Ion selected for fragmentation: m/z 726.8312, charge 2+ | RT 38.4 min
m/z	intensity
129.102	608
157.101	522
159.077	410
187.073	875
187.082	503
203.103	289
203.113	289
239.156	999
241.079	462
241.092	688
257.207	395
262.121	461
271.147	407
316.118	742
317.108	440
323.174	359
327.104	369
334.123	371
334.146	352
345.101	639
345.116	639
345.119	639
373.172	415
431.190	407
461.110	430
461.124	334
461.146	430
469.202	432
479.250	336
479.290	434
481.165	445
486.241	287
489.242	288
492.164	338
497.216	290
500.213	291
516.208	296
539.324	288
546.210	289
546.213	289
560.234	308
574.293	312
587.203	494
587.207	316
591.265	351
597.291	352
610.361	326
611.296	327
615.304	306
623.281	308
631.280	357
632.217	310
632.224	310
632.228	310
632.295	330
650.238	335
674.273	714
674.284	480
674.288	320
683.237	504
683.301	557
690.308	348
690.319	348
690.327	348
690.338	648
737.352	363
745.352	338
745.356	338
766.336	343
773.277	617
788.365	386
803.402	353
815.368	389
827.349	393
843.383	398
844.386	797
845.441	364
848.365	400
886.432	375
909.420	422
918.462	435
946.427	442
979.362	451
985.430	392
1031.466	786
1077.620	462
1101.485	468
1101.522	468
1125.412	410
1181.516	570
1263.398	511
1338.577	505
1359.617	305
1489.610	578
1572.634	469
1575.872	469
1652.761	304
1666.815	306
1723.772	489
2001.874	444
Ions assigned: y3 at 334.123; y6 at 591.265; y7 at 690.327; y8 at 803.402; b3 at 345.101; b4 at 492.164; b6 at 650.238; y2-H2O at 187.073; y3-H2O at 316.118; b6-H2O at 632.228; b8-H2O at 844.386; b9-NH3 at 946.427; b11-H2O at 1101.522; b13-H2O at 1359.617; a3 at 317.108
Putative peptide: DDNFASIVTGVEEG
Estimated confidence: strong, 90%
PTMs: none | Formula: C61H93N15O26 | Calculated monoisotopic mass: 1451.6416 Da | Precursor mass error: +4.3 ppm | Intensity explained: 17% | Bond coverage: 6 of 13

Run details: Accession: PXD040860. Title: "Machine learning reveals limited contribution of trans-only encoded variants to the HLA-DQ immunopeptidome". Biological source: Homo sapiens. Conditions of this sample: run type: fraction series; strain: IHW09090; material: HLA-homozygous B lymphoblastoid cells; medium: RPMI with 15% fetal bovine serum and sodium pyruvate; extract: HLA-DQ-bound peptides (SPVL3 antibody affinity eluate); fraction: RP-HPLC fraction 24. The spectra come from peptides that were not subjected to protease digestion. The instrument in this experiment was TripleTOF 5600.